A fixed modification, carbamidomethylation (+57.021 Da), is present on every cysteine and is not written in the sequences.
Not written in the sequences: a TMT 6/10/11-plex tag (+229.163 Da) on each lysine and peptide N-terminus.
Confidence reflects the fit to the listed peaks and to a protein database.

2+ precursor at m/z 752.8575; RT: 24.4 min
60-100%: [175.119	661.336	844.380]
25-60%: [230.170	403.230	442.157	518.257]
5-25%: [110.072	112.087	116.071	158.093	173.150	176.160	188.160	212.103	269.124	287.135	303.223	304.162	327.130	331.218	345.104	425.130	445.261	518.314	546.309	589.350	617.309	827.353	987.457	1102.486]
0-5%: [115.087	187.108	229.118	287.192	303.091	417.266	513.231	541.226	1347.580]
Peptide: TNTDPNDDVER
Reliability: very strong
Modified residues: only the fixed ones; Elemental formula: C57[13C]4H98N17[15N]O26; Theoretical neutral mass: 1503.7004 Da; Explained intensity: 86%; Cleavages seen: 8 of 10; Measured neutral mass: 1503.700 Da; Peptide ends: one end was not made by the enzyme
What each peak is: 844.380: y7, 661.336: b4, 175.119: y1, 403.230: y3, 230.170: cleaved tag, 518.257: y4, 442.157: int DPND, 327.130: int DPN, 445.261: b2, 331.218: b1, 303.223: a1, 1102.486: b8, 212.103: int PN, 546.309: b3, 827.353: y7-NH3, 518.314: a3, 158.093: y1-NH3, 304.162: y2, 112.087: R-NH3 immonium, 287.135: y2-NH3, 987.457: b7, 345.104: int NDD, 417.266: a2, 541.226: int PNDDV, 229.118: int VE

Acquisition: The sample comes from Plasmodium falciparum. Sample details: run type: fraction series; material: live cells; treatment: SC83288 dose series and vehicle (DMSO); thermal challenge temperature: 37 °C; TMT channels: 10-point SC83288 concentration range and DMSO; fraction: 8. The digestion used trypsin. Instrument: Q Exactive; fragmentation: HCD.